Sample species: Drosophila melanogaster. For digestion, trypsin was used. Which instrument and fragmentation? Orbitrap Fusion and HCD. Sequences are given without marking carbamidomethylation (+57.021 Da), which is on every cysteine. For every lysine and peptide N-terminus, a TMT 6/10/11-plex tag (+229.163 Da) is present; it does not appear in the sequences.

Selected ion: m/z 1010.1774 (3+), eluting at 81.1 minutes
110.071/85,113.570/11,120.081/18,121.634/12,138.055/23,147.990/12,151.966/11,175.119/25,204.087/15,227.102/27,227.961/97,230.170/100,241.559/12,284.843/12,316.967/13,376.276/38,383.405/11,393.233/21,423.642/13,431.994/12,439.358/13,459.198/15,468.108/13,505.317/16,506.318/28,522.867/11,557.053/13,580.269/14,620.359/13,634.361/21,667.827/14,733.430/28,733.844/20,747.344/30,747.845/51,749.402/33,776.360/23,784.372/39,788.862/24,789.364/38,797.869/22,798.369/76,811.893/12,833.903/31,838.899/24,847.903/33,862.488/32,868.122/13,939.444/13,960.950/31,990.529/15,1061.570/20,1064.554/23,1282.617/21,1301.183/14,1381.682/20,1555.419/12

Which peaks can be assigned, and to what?
376.276 (y_1 +K) | 505.317 (y_2 +E) | 634.361 (y_3 +E) | 733.430 (y_4 +V) | 990.529 (y_7 +AAD) | 1061.570 (y_8 +A) | 393.233 (b_1 +Y) | 506.318 (b_2 +L) | 620.359 (b_3 +N) | 749.402 (b_4 +E) | 862.488 (b_5 +L) | 1064.554 (b_7 +SD) | 1282.617 (b_9 +SM) | 1381.682 (b_10 +V) | 459.198 (int TGHY) | 110.071 (imm H) | 230.170 (tag ion)

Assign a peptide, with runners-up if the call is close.
YLNELSDSMVQTGHYAAADVEEK
Certainty: probable

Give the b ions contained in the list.
b1, b2, b3, b4, b5, b7, b9 and b10.

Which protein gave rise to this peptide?
Karst, isoform E (kst, A8JNJ6), residues 2139 to 2161.